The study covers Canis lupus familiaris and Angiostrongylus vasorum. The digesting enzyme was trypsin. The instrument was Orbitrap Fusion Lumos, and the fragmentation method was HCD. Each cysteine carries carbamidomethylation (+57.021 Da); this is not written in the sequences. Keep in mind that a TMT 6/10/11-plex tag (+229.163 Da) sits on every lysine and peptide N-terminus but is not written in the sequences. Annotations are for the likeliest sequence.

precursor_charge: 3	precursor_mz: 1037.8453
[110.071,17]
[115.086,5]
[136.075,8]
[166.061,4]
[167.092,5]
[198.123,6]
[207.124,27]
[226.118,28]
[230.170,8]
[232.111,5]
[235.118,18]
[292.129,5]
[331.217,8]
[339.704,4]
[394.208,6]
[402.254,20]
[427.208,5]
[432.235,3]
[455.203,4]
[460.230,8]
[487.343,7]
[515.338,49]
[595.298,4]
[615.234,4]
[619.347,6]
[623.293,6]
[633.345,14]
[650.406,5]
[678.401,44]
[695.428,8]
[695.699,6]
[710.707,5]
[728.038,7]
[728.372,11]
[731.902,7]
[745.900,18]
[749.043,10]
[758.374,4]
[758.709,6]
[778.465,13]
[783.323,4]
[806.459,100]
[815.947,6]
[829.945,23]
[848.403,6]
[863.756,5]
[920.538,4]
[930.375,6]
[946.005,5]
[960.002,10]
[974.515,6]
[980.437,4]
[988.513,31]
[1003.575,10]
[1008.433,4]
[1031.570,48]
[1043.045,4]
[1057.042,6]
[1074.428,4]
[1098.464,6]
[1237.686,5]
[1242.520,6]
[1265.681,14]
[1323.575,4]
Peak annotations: immonium H (110.071); immonium Y (136.075); QP-CO internal (198.123); PH-CO internal (207.124); QP internal (226.118); intact tag (230.170); PH internal (235.118); YQ internal (292.129); b1 (331.217); PQPA internal (394.208); b2 (402.254); PYGH internal (455.203); PQPH internal (460.230); a3 (487.343); b3 (515.338); PYGHC internal (615.234); PAPYGH internal (623.293); b9++ (633.345); a4 (650.406); b4 (678.401); b11++ (745.900); a5 (778.465); b5 (806.459); b13++ (829.945); b15++ (960.002); b16++ (988.513); a7 (1003.575); b7 (1031.570); b17++ (1057.042); a9 (1237.686); b9 (1265.681)
Ranked matches:
#1 TAIYQPQPHPQPAPYGHCVTDSGVVY | fairly confident
Calculated monoisotopic mass: 3110.5123 Da
Error: +0.6 ppm
Explained intensity: 76%
Bonds covered: 12 of 25
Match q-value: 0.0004
Termini: one end was not made by the enzyme
Order not fixed by the main ion series: P6-Q7, P8-H9, P10-Q11, P12-A13, P14-Y15, C18-Y26